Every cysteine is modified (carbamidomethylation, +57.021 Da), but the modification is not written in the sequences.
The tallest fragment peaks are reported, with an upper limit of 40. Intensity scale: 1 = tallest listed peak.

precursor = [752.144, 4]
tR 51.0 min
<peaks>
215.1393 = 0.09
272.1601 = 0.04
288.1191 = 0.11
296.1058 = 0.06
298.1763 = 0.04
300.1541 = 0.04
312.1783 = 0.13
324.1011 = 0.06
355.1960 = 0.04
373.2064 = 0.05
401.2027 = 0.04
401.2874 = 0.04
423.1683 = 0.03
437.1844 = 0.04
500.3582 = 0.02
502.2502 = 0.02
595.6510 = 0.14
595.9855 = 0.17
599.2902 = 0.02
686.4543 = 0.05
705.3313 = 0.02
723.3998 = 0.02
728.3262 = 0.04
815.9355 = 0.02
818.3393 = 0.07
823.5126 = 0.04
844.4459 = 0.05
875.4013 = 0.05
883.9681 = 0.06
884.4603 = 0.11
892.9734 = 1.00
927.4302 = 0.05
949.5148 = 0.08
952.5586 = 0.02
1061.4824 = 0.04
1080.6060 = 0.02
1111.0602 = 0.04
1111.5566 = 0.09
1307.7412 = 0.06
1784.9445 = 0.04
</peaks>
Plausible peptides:
1) LTTGIEAVCYIPGEGHNLQEHSVVLIR [0.99]
Mods: only the fixed ones | Elemental formula: C132H213N37O41S | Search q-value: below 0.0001 | From protein: Small ribosomal subunit protein uS12 (rpsL, B8H416) | Location: 57-83 | Measured neutral mass: 3004.547 Da | Order not shown by the fragments: L1-T2, T3-G4, I5-V8, C9-Y10, E14-H16, N17-L18, S22-V23, L25-R27
Fragment assignments:
<peaks>
215.1393 = 0.09 "b2"
272.1601 = 0.04 "internal TGI"
288.1191 = 0.11 "n/a"
296.1058 = 0.06 "internal CY-28"
298.1763 = 0.04 "b3-18"
300.1541 = 0.04 "internal GIE"
312.1783 = 0.13 "n/a"
324.1011 = 0.06 "internal CY"
355.1960 = 0.04 "b4-18"
373.2064 = 0.05 "b4"
401.2027 = 0.04 "n/a"
401.2874 = 0.04 "y3"
423.1683 = 0.03 "internal VCY"
437.1844 = 0.04 "internal CYI"
500.3582 = 0.02 "y4"
502.2502 = 0.02 "n/a"
595.6510 = 0.14 "y16^3"
595.9855 = 0.17 "y16^3 iso1"
599.2902 = 0.02 "n/a"
686.4543 = 0.05 "y6"
705.3313 = 0.02 "n/a"
723.3998 = 0.02 "n/a"
728.3262 = 0.04 "n/a"
815.9355 = 0.02 "y14^2"
818.3393 = 0.07 "n/a"
823.5126 = 0.04 "y7"
844.4459 = 0.05 "y15^2"
875.4013 = 0.05 "n/a"
883.9681 = 0.06 "y16-18^2"
884.4603 = 0.11 "y16-17^2"
892.9734 = 1.00 "y16^2"
927.4302 = 0.05 "n/a"
949.5148 = 0.08 "y17^2"
952.5586 = 0.02 "y8"
1061.4824 = 0.04 "n/a"
1080.6060 = 0.02 "y9"
1111.0602 = 0.04 "y19^2"
1111.5566 = 0.09 "y19^2 iso1"
1307.7412 = 0.06 "y11"
1784.9445 = 0.04 "y16"
</peaks>
Further peaks fit a co-eluting peptide: SAELTVQQGYDWFETADHR (3+), giving 288.1191 is b3, 312.1783 is y2, 401.2027 is b4, 502.2502 is b5, 599.2902 is y5, 728.3262 is y6, 875.4013 is y7, 1061.4824 is y8

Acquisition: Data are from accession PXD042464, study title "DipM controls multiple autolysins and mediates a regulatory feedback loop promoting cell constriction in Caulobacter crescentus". Sample species: Caulobacter vibrioides. Recorded for this sample: strain: NA1000 derivative; material: cells; extract: anti-FLAG co-immunoprecipitation after formaldehyde crosslinking. Cleavage enzyme: trypsin. The mass spectrometer used was Q Exactive Plus, with HCD as the fragmentation method.